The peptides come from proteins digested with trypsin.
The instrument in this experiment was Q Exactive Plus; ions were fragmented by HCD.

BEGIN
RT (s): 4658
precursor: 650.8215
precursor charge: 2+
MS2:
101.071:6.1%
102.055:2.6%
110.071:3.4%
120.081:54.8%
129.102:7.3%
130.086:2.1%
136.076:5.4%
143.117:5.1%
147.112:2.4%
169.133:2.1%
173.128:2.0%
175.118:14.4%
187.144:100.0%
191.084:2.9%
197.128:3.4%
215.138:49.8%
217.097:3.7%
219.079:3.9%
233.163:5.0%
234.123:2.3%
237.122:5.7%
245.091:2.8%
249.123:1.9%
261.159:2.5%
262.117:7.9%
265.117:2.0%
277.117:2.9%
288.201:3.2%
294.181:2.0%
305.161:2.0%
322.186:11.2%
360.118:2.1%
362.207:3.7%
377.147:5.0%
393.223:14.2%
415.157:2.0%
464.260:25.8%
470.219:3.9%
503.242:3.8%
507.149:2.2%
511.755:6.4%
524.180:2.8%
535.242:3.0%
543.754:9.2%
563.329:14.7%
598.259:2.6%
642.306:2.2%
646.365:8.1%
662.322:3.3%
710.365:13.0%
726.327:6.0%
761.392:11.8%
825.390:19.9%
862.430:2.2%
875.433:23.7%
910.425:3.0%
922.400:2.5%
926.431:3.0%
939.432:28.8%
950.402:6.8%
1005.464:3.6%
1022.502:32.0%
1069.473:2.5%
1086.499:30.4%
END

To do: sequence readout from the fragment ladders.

Precursor neutral mass is 1299.628 Da (m/z 650.8215, charge state 2+).

y series, reading in from the C-terminus, initial value water plus a proton (19.018):
y1 175.118: +156.100 = R
y2 322.186: +147.068 = F
y3 393.223: +71.037 = A
y4 464.260: +71.037 = A
y5 563.329: +99.069 = V
y6 710.365: +147.036 = M(+15.99)
y7 825.390: +115.025 = D
y8 939.432: +114.042 = N
y9 1086.499: +147.067 = F
MH+ exceeds the last y ion by 214.14, corresponding to a gap that could be L/I + T

b series, read from the N-terminus, starting from a proton (1.007):
b2 215.138: +214.131 = a gap that could be L/I + T
b3 362.207: +147.069 = F

The steps fix [214.131 Da]FNDM[+15.9949]VAAFR, where a mass stands for residues that they leave open.

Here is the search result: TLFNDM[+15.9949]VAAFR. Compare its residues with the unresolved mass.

214.131 = TL (calculated 214.132)
Peptide mass: 1299.628 Da (calculated).

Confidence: 0.99
Annotation: a2 187.14, F immonium 120.08, b2 215.14, y9-CH4SO 1022.50, y9 1086.50, y8 939.43, y4 464.26, y8-CH4SO 875.43, y7 825.39, y5 563.33, y1 175.12, y3 393.22, y6 710.37, y7-CH4SO 761.39, y2 322.19, y9 2+ 543.75, y6-CH4SO 646.37, internal-FN 262.12, y9-CH4SO 2+ 511.76, internal-FND 377.15, internal-LF-CO 233.16, y8 2+ 470.22, b3 362.21, b2-H2O 197.13, y9-NH3 2+ 535.24, internal-FNDM[+15.9949] 524.18, internal-LF 261.16, y9-NH3 1069.47, y8-NH3 922.40, internal-FN-CO 234.12, parent-NH3 2+ 642.31, y2-NH3 305.16